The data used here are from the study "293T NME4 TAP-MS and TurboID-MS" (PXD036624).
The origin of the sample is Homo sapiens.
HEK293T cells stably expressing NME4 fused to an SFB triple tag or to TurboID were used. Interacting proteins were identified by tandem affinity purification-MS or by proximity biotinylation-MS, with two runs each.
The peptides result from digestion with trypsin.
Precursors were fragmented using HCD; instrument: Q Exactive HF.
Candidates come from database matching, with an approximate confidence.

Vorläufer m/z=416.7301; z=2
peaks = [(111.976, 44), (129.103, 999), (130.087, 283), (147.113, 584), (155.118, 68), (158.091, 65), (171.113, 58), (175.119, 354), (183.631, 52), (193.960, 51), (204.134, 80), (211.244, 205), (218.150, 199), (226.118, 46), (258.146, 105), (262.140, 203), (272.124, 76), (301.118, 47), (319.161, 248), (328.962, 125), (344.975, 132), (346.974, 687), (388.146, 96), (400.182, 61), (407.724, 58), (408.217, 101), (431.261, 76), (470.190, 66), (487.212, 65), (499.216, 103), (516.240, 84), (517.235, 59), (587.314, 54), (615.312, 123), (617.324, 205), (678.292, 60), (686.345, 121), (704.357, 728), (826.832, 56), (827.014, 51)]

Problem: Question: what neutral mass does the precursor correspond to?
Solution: Evaluating 2 × (m/z − 1.00728) gives 831.446 Da.

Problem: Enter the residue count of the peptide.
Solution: Peptide length = 8 residues.

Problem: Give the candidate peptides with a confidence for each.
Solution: KSGENVAK, 99%

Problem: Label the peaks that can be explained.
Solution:
* 129.103 = y1-H2O
* 130.087 = y1-NH3
* 147.113 = y1
* 218.150 = y2
* 388.146 = int SGEN
* 400.182 = int GENV
* 407.724 = precursor-H2O++
* 408.217 = precursor-NH3++
* 431.261 = y4
* 499.216 = b5-NH3
* 516.240 = b5
* 587.314 = a6
* 615.312 = b6
* 617.324 = y6
* 686.345 = b7
* 704.357 = y7

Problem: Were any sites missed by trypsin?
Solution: 1 found, after K1.